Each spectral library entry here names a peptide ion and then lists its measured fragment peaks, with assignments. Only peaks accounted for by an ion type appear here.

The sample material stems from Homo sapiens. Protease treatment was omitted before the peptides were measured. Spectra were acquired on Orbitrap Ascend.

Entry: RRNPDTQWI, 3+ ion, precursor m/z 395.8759
132.102	8	y1
159.092	44	imm(W)
410.226	5	b3-NH3
425.718	5	b7-H2O^2
426.210	4	b7-NH3^2
622.305	7	b5-NH3
639.333	56	b5
722.366	9	b6-H2O
740.380	14	b6
840.443	45	a7
851.409	2	b7-NH3
868.441	92	b7
1026.522	100	a8
1054.519	16	b8
ID confidence: firm

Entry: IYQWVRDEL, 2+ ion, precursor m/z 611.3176
136.076	55	imm(Y)
243.134	11	y2-H2O
249.160	56	a2
405.213	9	b3
514.265	14	y4-H2O
532.273	14	y4
631.341	34	y5
817.420	100	y6
927.466	42	y7-H2O
928.452	34	y7-NH3
945.478	86	y7
1108.552	44	y8
ID confidence: firm

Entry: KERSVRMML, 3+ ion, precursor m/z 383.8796
132.102	8	y1
444.247	7	b7^2
736.385	5	y6
739.424	44	b6-NH3
870.460	16	b7-NH3
892.486	15	y7
1021.528	100	y8
ID confidence: firm

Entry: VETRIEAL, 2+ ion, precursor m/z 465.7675
132.102	40	y1
173.092	21	internal EA-CO
201.087	18	internal EA
201.123	36	a2
203.139	26	y2
229.119	18	b2
486.265	6	b4
500.283	9	internal ETRI
702.415	100	y6
728.396	38	b6
771.442	9	a7
799.434	47	b7
813.452	18	y7-H2O
831.457	59	y7
ID confidence: firm

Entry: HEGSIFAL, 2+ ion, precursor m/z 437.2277
110.071	15	imm(H)
120.081	72	imm(F)
132.102	54	y1
203.139	26	y2
267.109	16	b2
393.153	9	b4-H2O
411.163	12	b4
496.253	10	a5
506.235	38	b5-H2O
524.247	65	b5
643.320	24	a6
653.301	18	b6-H2O
671.316	100	b6
714.360	13	a7
742.351	34	b7
ID confidence: firm

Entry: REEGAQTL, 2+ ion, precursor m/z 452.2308
132.102	11	y1
215.139	8	y2-H2O
233.150	33	y2
386.684	5	b7^2
415.194	8	b3
472.215	20	b4
515.258	23	a5
543.253	76	b5
643.316	34	a6
671.311	100	b6
744.364	17	a7
754.347	19	b7-H2O
755.334	11	b7-NH3
772.359	28	b7
ID confidence: firm